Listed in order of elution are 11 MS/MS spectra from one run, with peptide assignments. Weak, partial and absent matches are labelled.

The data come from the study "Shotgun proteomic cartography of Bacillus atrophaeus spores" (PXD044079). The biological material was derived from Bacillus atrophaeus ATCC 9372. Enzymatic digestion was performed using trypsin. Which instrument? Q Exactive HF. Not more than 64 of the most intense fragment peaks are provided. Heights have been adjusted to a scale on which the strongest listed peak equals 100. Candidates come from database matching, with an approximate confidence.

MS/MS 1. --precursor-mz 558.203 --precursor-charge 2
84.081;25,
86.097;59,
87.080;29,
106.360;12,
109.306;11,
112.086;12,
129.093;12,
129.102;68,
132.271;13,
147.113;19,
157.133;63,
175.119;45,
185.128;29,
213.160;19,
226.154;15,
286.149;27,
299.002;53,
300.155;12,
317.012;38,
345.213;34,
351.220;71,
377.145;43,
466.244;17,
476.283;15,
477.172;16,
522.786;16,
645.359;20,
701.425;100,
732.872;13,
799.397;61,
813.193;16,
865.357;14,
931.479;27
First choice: unknown

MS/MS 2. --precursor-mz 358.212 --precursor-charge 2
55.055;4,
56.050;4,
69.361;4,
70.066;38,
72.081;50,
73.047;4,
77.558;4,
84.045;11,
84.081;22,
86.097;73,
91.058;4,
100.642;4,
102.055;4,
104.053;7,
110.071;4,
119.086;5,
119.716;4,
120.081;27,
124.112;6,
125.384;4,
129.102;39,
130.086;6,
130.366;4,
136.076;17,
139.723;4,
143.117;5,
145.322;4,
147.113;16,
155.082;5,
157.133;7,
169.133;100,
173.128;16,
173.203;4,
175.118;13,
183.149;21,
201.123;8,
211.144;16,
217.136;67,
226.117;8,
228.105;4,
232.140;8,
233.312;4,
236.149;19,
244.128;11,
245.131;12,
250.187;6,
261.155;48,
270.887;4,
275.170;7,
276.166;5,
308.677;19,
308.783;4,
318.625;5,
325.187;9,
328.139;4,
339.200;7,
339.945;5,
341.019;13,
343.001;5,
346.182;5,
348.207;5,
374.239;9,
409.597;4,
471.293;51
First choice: unknown

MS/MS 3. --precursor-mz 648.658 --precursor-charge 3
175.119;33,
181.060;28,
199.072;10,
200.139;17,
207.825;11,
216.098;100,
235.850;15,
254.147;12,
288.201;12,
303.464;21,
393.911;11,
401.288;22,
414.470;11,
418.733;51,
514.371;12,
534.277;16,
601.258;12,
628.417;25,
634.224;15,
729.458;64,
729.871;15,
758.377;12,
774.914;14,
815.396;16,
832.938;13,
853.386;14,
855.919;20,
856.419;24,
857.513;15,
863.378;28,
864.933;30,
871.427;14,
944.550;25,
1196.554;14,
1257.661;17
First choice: unidentified

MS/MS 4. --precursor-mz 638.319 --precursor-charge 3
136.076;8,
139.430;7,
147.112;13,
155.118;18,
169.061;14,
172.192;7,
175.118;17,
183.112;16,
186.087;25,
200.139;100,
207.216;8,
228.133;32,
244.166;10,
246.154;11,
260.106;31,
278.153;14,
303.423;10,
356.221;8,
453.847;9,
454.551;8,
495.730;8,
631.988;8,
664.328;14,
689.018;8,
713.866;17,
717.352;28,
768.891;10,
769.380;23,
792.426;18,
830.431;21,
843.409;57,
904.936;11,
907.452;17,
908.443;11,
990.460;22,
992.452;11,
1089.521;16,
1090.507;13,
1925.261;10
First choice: NIMQVEYKDGTKEVMK, fairly confident, 90%
Fragment ions:
136.08 imm Y
147.11 y1
200.14 a2
228.13 b2
260.11 int. MQ
278.15 y2
664.33 y11++
713.87 y12++
768.89 y13-H2O++
769.38 y13-NH3++
792.43 y7
843.41 y14++
907.45 y8

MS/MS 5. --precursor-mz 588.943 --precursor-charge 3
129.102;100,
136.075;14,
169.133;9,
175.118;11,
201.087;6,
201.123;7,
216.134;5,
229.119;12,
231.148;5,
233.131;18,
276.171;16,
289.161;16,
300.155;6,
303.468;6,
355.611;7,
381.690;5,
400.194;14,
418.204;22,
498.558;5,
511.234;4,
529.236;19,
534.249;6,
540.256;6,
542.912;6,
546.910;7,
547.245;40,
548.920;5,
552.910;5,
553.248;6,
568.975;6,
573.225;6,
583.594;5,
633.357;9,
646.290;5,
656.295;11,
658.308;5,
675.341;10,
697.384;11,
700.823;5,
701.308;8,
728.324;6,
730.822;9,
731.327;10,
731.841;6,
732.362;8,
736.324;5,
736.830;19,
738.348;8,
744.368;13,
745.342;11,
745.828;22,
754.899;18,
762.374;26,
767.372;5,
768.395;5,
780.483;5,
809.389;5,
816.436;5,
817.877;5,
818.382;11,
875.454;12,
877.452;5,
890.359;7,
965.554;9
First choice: MKTWQDSEFDHKGR, doubtful, 35% or something else, leaning, 65%
Fragment ions:
175.12 y1
658.31 b5-NH3
675.34 b5

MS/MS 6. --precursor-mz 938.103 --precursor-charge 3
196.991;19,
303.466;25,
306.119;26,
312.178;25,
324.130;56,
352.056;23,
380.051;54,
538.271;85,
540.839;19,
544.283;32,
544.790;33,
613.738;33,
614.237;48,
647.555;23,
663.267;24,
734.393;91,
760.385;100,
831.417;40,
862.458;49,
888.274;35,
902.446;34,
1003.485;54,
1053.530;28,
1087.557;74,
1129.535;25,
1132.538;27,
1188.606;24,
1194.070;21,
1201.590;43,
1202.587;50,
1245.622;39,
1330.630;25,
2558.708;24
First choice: none found

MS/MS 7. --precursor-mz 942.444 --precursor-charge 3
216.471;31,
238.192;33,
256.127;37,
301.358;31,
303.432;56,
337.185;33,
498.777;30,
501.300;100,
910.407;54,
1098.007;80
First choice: APSVNYYDLEANQSSHYFTHPSGLK, tentative, 60% or something else, tentative, 40%
Fragment ions:
256.13 b3
337.19 b4-H2O
501.30 y5
910.41 b8

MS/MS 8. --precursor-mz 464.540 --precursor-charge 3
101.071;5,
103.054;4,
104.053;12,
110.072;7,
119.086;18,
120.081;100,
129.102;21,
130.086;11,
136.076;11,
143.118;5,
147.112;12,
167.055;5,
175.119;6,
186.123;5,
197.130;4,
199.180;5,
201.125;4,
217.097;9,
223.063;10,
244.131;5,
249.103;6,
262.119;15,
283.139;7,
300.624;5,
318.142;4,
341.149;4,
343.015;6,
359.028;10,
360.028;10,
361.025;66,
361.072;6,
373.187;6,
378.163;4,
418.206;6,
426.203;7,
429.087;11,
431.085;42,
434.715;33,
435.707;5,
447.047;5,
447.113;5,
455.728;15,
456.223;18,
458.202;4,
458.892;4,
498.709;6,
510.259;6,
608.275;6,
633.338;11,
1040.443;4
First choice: none found

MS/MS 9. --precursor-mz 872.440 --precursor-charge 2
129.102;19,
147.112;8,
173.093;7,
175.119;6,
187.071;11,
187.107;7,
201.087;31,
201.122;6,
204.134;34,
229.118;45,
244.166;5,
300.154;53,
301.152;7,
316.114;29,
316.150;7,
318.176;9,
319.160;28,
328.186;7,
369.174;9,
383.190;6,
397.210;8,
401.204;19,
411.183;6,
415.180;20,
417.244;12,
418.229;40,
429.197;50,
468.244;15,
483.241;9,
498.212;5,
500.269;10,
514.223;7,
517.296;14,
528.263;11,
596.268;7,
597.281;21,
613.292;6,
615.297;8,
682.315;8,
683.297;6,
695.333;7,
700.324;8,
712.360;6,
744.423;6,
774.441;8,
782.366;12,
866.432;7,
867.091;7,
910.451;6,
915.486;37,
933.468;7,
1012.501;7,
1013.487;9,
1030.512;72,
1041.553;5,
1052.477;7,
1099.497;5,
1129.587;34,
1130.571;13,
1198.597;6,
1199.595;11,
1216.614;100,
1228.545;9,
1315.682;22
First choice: not identified

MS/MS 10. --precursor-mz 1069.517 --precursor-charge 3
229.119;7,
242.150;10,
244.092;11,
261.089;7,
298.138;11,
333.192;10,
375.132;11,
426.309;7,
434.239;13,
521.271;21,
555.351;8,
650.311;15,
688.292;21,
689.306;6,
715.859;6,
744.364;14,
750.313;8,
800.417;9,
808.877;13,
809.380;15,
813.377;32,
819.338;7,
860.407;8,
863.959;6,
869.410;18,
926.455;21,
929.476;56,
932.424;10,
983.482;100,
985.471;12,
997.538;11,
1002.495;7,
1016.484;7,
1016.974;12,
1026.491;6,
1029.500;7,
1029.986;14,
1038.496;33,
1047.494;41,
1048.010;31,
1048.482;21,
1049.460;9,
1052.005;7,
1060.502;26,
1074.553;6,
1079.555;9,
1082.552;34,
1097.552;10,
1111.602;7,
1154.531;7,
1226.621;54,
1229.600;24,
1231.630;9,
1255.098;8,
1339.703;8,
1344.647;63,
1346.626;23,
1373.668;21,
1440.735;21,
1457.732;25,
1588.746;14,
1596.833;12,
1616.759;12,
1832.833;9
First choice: none found

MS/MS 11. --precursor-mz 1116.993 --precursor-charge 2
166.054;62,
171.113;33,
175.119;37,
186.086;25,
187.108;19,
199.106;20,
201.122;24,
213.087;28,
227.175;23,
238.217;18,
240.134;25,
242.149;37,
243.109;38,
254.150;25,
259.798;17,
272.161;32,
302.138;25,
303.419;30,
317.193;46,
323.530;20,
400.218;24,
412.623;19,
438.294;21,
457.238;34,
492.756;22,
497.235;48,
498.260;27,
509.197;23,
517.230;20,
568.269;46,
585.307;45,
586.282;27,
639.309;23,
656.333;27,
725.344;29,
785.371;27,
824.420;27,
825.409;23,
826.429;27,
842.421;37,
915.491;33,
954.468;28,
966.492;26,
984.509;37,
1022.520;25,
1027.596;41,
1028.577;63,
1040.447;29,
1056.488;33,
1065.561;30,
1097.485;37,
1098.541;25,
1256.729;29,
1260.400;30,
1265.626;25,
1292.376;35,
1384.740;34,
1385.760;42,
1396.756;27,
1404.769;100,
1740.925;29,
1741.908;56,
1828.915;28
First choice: unidentified